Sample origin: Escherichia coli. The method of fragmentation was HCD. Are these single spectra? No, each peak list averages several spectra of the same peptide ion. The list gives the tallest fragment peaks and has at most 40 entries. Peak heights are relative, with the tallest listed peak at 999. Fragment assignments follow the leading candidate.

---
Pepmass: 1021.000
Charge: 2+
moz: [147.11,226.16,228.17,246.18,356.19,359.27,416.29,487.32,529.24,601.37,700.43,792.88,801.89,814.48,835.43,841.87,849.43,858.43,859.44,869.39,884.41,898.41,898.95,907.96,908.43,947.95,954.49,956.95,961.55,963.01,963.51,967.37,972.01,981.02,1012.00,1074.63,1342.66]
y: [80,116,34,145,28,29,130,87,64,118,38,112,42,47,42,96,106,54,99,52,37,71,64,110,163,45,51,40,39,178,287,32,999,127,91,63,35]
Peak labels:
y1 +K	147.11
y2 +V	246.18
y3 +I	359.27
y4 +G	416.29
y5 +A	487.32
y6 +N	601.37
y7 +V	700.43
y8 +N	814.48
y9 +F	961.55
y10 +L	1074.63
y16++	908.43
y17++ +P	956.95
b2 +KP	226.16
b5 +GMD	529.24
b8 +RS[Phospho]D	967.37
b15++	841.87
b16++ +I	898.41
b17++ +V	947.95
y2-H2O	228.17
y16-H3PO4++	859.44
y17-H3PO4++	907.96
b8-H3PO4	869.39
b12-H3PO4	1342.66
b15-H3PO4++	792.88
b16-H3PO4++	849.43
precursor-H3PO4++	972.01
precursor-H2O++	1012.00
int NAGI	356.19
Rank 1: KPGMDRS[Phospho]DLFNVNAGIVK 0.99
Formula: C85H142N25O29PS; Theoretical neutral mass: 2039.9864 Da; Species: Escherichia coli; Residues the ladder does not order: G3-D5, R6-D8